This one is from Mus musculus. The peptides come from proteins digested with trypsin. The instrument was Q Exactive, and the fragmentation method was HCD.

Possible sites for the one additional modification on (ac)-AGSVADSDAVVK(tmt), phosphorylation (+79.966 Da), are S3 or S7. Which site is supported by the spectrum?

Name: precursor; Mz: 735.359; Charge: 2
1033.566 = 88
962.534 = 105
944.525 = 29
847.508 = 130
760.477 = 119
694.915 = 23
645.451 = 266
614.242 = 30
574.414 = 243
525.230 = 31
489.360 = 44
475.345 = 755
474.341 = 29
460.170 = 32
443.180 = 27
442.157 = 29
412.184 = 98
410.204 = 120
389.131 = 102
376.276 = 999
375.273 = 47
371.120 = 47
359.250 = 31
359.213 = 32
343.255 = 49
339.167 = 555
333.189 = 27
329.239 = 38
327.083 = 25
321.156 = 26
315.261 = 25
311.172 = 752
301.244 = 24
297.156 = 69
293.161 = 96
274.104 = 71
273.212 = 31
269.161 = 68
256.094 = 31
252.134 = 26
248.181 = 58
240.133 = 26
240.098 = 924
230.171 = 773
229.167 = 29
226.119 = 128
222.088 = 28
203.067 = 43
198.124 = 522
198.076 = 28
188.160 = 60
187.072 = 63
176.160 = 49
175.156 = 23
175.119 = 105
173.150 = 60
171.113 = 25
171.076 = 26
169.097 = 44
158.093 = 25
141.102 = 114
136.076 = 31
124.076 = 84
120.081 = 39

S3 accounts for y6 at 847.508, y7 at 962.534 and y8 at 1033.566, which S7 cannot do. Assigned site S3: (ac)-AGS(ph)VADSDAVVK(tmt).

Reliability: high, 99%
Annotation:
171.076  b2
171.113  internal-VA
187.072  internal-AD
203.067  internal-DS
230.171  tag ion
240.098  b3-H3PO4
256.094  internal-ADS-H2O
274.104  internal-ADS
339.167  b4-H3PO4
359.250  y1-NH3
376.276  y1
389.131  internal-ADSD
410.204  b5-H3PO4
475.345  y2
525.230  b6-H3PO4
574.414  y3
645.451  y4
760.477  y5
847.508  y6
944.525  y7-H2O
962.534  y7
1033.566  y8